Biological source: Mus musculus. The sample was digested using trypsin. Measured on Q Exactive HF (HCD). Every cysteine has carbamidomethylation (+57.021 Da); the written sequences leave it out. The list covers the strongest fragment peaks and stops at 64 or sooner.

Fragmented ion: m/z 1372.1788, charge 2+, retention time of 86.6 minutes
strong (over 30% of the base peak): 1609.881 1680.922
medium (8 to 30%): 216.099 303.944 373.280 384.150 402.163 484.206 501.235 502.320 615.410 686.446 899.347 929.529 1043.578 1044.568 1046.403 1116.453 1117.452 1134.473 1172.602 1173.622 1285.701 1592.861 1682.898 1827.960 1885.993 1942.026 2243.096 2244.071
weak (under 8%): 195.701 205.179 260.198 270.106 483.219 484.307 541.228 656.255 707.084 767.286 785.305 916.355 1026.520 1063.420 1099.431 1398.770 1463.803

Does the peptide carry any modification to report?
No modification to report.

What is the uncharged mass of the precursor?
2742.343 Da, found by subtracting 1.00728 from the m/z and multiplying the difference by 2.

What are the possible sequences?
DATNVGDEGGFAPNILENNEALELLK
Confidence: confident, 99%

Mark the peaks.
216.099 [int(TN)] | 260.198 [y2] | 270.106 [b3-H2O] | 373.280 [y3] | 384.150 [b4-H2O] | 402.163 [b4] | 483.219 [b5-H2O] | 484.206 [b5-NH3] | 484.307 [y4-H2O] | 501.235 [b5] | 502.320 [y4] | 541.228 [b6-NH3] | 615.410 [y5] | 656.255 [b7-NH3] | 686.446 [y6] | 785.305 [b8-NH3] | 899.347 [b10-NH3] | 916.355 [b10] | 929.529 [y8] | 1043.578 [y9] | 1046.403 [b11-NH3] | 1063.420 [b11] | 1116.453 [b12-H2O] | 1117.452 [b12-NH3] | 1134.473 [b12] | 1172.602 [y10] | 1285.701 [y11] | 1398.770 [y12] | 1592.861 [y14-NH3] | 1609.881 [y14] | 1680.922 [y15] | 1827.960 [y16] | 1942.026 [y18] | 2243.096 [y21]